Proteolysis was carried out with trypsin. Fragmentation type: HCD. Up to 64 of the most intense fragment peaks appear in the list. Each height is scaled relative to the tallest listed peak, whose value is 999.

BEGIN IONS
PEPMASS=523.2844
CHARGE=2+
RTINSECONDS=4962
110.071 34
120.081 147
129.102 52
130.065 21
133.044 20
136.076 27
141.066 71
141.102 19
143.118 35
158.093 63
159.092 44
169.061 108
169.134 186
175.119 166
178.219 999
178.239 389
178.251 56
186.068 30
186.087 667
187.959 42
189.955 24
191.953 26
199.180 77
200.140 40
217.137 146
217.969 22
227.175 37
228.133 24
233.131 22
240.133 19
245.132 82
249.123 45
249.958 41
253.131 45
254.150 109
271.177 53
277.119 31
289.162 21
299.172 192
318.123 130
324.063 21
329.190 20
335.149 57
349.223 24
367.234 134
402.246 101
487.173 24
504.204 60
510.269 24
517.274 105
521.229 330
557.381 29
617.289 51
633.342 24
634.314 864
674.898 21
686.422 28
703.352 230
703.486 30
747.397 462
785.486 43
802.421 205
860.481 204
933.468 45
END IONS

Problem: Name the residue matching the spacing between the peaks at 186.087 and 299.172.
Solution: Observed difference: 113.085. Matching residue: leucine or isoleucine (L/I). Residue mass: 113.084.

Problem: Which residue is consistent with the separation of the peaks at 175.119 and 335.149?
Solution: The peaks are 160.030 apart, matching cysteine (C) with carbamidomethylation with residue mass 160.031.

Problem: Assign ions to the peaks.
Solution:
- y1+, 175.12
- y2+, 335.15
- y3+, 521.23
- y4+, 634.31
- y5+, 747.40
- y6+, 860.48
- b2+, 186.09
- b3+, 299.17
- y2-NH3+, 318.12
- y3-NH3+, 504.20
- y4-NH3+, 617.29
- b2-NH3+, 169.06
- a2+, 158.09
- a3+, 271.18
- int(LI-CO), 199.18
- int(NL-CO), 200.14
- int(LI), 227.18
- int(NL), 228.13
- imm. C(cam), 133.04
- imm. W, 159.09

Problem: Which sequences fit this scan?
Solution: ANLILWC(cam)R
Confidence: secure, 99%
Apparently also in the isolation window: LMVWDLNR, charge 2, m/z 523.78; its peaks: b2+ 245.13, y2+ 289.16, y3+ 402.25, y4+ 517.27, y5+ 703.35, y6+ 802.42, y7+ 933.47